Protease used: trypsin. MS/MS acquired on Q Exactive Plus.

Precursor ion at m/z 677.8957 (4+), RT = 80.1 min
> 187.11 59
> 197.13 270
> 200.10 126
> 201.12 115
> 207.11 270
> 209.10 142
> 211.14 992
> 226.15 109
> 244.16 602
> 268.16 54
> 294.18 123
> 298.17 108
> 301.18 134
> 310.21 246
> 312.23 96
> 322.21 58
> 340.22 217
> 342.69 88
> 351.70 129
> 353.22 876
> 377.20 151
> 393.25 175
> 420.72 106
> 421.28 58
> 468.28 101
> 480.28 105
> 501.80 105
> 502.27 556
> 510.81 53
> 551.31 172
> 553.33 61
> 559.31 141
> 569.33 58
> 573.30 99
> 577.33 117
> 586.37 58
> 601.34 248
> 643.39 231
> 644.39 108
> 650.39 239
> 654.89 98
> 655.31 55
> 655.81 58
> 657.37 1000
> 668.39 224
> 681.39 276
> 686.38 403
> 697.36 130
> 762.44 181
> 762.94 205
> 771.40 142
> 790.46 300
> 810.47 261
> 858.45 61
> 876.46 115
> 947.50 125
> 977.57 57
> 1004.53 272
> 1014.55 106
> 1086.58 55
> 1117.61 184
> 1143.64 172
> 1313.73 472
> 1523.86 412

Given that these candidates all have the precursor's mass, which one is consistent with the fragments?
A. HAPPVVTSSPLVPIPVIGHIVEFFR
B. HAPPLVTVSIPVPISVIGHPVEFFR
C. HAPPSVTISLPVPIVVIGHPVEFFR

Which one? A, HAPPVVTSSPLVPIPVIGHIVEFFR.

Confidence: strong
Assignments: 697.36 y(5), 947.50 y(7), 1004.53 y(8), 1117.61 y(9), 559.31 y(9)^2+, 1313.73 y(11), 657.37 y(11)^2+, 1523.86 y(13), 762.44 y(13)^2+, 209.10 b(2), 502.27 b(5), 601.34 b(6), 301.18 b(6)^2+, 351.70 b(7)^2+, 876.46 b(9), 1086.58 b(11), 342.69 b(7)-H2O^2+, 771.40 b(8)-H2O, 858.45 b(9)-H2O, 294.18 int. PPV, 298.17 int. SPL, 310.21 int. PLV, 393.25 int. PPVV, 762.94 y(13)^2+ M+1